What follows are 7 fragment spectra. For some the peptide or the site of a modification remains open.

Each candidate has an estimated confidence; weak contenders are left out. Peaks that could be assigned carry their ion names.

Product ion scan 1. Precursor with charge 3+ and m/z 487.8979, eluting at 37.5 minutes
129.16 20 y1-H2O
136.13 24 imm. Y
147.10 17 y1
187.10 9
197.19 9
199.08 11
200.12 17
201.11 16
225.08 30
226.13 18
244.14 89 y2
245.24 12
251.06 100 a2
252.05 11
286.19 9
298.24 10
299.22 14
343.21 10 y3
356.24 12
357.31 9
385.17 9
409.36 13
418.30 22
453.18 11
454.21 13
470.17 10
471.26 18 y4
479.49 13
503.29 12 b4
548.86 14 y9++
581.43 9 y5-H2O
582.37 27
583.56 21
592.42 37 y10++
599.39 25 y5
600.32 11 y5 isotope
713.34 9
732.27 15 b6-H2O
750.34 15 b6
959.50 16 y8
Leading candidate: DYSHC(+57.02)SLQQVPK
Probability: 99%
Calculated monoisotopic mass: 1460.6718 Da
Error: +0.0 ppm
Source protein: Leucine-rich repeat-containing protein 7 (LRRC7, Q96NW7)

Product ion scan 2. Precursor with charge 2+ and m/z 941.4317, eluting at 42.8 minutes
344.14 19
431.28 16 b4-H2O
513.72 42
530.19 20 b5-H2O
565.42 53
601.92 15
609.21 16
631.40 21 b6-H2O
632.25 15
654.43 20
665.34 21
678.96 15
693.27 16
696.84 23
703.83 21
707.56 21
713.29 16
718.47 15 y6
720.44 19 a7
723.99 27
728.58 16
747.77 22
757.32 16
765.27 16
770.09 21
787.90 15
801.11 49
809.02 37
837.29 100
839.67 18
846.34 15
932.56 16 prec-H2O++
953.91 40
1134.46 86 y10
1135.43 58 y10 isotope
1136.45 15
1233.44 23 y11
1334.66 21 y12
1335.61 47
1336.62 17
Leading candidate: SPYTVTVGQAC(+57.02)NPSAC(+57.02)R(+14.02)
Probability: 35%

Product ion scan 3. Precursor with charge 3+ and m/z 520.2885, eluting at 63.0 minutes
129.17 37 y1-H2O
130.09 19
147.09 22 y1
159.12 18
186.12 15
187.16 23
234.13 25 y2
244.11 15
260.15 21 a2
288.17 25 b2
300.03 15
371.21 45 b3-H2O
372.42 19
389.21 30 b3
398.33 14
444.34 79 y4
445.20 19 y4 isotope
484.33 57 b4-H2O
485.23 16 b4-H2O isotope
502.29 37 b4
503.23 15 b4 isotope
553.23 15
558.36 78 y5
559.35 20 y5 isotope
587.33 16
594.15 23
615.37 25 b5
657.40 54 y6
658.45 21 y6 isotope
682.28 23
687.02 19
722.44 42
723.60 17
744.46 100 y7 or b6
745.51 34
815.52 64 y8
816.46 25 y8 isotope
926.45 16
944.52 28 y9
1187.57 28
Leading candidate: C(+71.04)LTIIEASVNPISK
Probability: 75%

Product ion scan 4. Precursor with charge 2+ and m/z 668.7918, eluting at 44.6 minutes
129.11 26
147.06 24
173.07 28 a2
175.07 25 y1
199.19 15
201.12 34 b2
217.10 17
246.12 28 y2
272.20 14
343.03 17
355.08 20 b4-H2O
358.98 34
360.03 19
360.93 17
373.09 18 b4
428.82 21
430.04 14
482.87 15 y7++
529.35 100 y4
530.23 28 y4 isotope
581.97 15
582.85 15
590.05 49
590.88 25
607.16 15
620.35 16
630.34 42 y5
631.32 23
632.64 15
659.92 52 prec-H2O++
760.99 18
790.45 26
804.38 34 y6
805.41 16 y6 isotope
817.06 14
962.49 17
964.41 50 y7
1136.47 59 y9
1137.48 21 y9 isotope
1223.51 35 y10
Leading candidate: LSGDC(+57.02)C(+71.04)TPWAR
Probability: 90%
Calculated monoisotopic mass: 1335.5700 Da
Error: -0.7 ppm
Source protein: Leucine-rich repeat-containing protein 7 (LRRC7, Q96NW7)

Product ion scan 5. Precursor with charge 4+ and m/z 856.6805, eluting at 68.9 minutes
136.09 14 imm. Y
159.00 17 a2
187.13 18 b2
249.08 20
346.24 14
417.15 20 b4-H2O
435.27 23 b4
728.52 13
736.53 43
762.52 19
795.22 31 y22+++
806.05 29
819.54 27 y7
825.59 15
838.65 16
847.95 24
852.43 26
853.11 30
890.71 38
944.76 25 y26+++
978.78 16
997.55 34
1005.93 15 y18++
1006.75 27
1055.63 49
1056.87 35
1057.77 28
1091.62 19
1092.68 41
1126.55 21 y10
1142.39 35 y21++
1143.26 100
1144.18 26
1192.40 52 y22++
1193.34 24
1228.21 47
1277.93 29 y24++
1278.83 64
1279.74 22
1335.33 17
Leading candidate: GEFTGTYITAVTATSNEIKESPLHGTQNTIN(+0.98)K
Probability: 35%
Close rivals: GEFTGTYITAVTATSNEIKESPLHGTQN(+0.98)TINK [25%]; GEFTGTYITAVTATSNEIKESPLHGTQ(+0.98)NTINK [10%]; GEFTGTYITAVTATSN(+0.98)EIKESPLHGTQNTINK [5%]
Localization is not certain.

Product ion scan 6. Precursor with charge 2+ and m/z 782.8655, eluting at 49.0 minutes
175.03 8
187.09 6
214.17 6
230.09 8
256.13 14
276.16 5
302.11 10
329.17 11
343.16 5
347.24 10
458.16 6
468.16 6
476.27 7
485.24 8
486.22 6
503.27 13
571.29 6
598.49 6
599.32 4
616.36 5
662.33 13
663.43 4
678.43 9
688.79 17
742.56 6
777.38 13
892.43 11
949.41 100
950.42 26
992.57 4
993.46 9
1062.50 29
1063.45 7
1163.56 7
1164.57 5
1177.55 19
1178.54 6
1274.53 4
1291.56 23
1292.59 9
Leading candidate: unknown

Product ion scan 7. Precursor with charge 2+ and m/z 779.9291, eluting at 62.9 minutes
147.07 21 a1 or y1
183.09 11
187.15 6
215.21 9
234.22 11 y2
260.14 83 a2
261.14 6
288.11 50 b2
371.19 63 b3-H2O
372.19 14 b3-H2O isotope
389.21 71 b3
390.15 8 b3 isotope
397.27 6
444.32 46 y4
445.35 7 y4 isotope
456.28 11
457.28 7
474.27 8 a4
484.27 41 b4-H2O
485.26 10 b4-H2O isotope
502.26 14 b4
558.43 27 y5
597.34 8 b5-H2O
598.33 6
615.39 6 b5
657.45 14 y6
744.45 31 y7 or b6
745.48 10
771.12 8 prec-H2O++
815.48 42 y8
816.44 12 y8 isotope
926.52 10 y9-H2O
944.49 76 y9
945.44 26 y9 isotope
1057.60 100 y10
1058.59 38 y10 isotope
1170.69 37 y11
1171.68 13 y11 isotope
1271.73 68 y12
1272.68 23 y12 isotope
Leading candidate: C(+71.04)LTIIEASVNPISK
Probability: 75%

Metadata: Species of origin: Homo sapiens. Sample details: strain: HEK293T; material: cells; treatment: biotin; extract: streptavidin pull-down of biotinylated proteins. The peptides come from proteins digested with trypsin. Instrument and fragmentation method: Orbitrap Fusion, HCD. Fragment masses are of low resolution, good to about 0.5 m/z.